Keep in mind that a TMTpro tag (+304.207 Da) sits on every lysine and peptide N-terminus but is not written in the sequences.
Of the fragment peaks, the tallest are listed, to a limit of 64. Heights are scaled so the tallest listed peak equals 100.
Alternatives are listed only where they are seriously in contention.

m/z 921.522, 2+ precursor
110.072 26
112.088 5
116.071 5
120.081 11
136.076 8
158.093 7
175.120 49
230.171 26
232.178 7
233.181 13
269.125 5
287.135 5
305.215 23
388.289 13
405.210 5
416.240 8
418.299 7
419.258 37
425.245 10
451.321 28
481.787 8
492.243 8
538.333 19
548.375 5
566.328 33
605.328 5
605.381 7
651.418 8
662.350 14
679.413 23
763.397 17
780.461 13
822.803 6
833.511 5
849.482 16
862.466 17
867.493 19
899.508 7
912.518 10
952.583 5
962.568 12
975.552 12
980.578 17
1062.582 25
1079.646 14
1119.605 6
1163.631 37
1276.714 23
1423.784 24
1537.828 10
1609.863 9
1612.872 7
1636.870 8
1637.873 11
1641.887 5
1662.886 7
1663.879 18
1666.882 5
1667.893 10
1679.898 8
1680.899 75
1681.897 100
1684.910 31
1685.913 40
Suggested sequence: NFLTSLVTGLSTER - near certain, 99%
Mods: only the fixed ones | Calculated mass: 1841.0219 Da | Explained intensity: 49% | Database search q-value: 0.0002 | From protein: E3 ubiquitin-protein ligase listerin (Ltn1, Q6A009) | Observed mass: 1841.029 Da
Fragment assignments: 112.088 (imm R-NH3) | 120.081 (imm F) | 158.093 (y1-NH3) | 175.120 (y1) | 287.135 (y2-NH3) | 305.215 (whole tag) | 405.210 (y3) | 419.258 (b1) | 492.243 (y4) | 538.333 (a2) | 566.328 (b2) | 605.328 (y5) | 651.418 (a3) | 662.350 (y6) | 679.413 (b3) | 763.397 (y7) | 780.461 (b4) | 849.482 (b5-H2O) | 862.466 (y8) | 867.493 (b5) | 912.518 (p-H2O²⁺) | 952.583 (a6) | 962.568 (b6-H2O) | 975.552 (y9) | 980.578 (b6) | 1062.582 (y10) | 1079.646 (b7) | 1163.631 (y11) | 1276.714 (y12) | 1423.784 (y13)

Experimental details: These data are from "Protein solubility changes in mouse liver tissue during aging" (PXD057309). Sample species: Mus musculus. Sample details: run type: fraction series; material: liver; fraction: 22. Proteolysis: trypsin. Fragment spectra were generated by HCD and measured on Orbitrap Exploris 480.